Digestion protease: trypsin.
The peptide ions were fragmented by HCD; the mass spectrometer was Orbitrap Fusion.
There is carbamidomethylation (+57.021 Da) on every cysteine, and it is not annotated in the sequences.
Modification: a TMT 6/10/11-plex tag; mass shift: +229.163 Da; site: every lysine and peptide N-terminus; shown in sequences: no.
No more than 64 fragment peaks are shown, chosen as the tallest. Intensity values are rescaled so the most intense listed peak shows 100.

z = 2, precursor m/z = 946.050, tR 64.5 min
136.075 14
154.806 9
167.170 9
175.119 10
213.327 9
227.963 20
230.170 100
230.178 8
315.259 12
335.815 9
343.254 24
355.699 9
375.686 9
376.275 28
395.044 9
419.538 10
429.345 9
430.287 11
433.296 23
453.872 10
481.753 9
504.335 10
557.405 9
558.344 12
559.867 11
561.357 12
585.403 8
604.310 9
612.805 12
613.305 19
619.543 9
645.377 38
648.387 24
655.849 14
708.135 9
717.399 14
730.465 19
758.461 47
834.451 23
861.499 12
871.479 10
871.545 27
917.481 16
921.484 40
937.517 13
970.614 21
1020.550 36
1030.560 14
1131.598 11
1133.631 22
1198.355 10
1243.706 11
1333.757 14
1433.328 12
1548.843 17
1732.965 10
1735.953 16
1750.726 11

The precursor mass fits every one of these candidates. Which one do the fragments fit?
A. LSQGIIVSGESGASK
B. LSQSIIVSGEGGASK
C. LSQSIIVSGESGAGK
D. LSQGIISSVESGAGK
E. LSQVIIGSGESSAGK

Answer C: LSQSIIVSGESGAGK. How many b and y ions does each candidate match? 6 for A, 16 for B, 19 for C, 11 for D and 8 for E.

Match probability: 99%
Peak annotations: y1 = 376.275, y2 = 433.296, y3 = 504.335, y4 = 561.357, y5 = 648.387, y7 = 834.451, y8 = 921.484, y9 = 1020.550, y10 = 1133.631, y12 = 1333.757, y14 = 1548.843, b1 = 343.254, b2 = 430.287, b3 = 558.344, b4 = 645.377, b5 = 758.461, b6 = 871.545, b7 = 970.614, b10 = 1243.706, a1 = 315.259, a5 = 730.465, whole tag = 230.170